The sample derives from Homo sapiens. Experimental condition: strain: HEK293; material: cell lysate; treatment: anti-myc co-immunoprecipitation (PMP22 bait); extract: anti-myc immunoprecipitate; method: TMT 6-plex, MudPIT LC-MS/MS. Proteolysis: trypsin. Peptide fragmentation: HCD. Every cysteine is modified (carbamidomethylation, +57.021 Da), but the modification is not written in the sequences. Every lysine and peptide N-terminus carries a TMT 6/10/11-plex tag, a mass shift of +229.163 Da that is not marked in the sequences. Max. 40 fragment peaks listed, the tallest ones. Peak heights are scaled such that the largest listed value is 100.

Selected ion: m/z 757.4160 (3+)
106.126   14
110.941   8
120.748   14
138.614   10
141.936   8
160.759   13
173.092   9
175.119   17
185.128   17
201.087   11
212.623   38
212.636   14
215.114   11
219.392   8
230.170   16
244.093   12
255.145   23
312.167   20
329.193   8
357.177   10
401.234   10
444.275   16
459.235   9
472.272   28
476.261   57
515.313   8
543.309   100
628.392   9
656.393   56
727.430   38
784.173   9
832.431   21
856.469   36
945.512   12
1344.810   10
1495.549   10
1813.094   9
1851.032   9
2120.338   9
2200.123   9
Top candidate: GNAALAELDQLLAVADFGPR
How sure: firm, 99%
Other possibilities: nothing close
Calculated monoisotopic mass: 2269.2269 Da
Error: -0.3 ppm
Matched intensity: 72%
Backbone bonds with an ion: 11 of 19
Protein's organism: Homo sapiens
Observed mass: 2269.226 Da
Residues the ladder does not order: G1-N2, L8-L11, A13-D16, G18-P19
Explained peaks:
- AE-CO internal, 173.092
- y1, 175.119
- AL internal, 185.128
- AE internal, 201.087
- tag ion, 230.170
- DQ internal, 244.093
- y2-NH3, 255.145
- y3-NH3, 312.167
- y3, 329.193
- LDQ internal, 357.177
- b2, 401.234
- a3, 444.275
- y4-NH3, 459.235
- b3, 472.272
- y4, 476.261
- a4, 515.313
- b4, 543.309
- b5, 656.393
- b6, 727.430
- y8, 832.431
- b7, 856.469
- y9, 945.512